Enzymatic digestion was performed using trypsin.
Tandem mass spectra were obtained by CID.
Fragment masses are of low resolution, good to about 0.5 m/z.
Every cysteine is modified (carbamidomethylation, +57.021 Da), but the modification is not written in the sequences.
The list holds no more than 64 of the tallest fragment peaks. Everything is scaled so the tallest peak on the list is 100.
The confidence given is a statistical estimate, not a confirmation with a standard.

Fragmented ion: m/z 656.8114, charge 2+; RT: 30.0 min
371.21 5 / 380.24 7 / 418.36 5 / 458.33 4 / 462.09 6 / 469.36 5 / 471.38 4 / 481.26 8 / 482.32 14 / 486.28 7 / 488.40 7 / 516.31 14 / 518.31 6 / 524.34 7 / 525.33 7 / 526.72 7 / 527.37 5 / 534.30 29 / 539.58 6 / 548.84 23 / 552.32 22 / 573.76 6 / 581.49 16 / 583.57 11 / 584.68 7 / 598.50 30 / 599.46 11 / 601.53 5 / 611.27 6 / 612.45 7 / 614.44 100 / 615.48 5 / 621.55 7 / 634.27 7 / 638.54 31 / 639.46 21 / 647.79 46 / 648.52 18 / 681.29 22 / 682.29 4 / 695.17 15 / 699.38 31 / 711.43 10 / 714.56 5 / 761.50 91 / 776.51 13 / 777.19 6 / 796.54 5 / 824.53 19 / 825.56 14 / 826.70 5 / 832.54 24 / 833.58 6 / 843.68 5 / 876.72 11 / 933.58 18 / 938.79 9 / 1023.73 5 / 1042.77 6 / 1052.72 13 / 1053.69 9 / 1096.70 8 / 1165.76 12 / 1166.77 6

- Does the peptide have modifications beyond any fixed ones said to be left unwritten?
  Modifications to report: none.

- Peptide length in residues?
  11 residues in total.

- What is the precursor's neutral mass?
  1311.608 Da. Working: subtract the proton mass 1.00728 from the m/z, then multiply by 2.

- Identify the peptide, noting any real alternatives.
  SEYTAFPVENR
Confidence: 0.99

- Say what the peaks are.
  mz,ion
380.24,b3
418.36,y3
481.26,b4
524.34,a5
534.30,b5-H2O
548.84,y9^2
552.32,b5
614.44,y5
615.48,y5 iso1
647.79,prec-H2O^2
681.29,b6-H2O
682.29,b6-H2O iso1
699.38,b6
761.50,y6
796.54,b7
832.54,y7
833.58,y7 iso1
933.58,y8
1096.70,y9

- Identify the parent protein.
  Global transcriptional regulator CodY (codY, P39779), residues 93 to 103.

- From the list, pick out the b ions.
  b3, b4, b5, b6 and b7.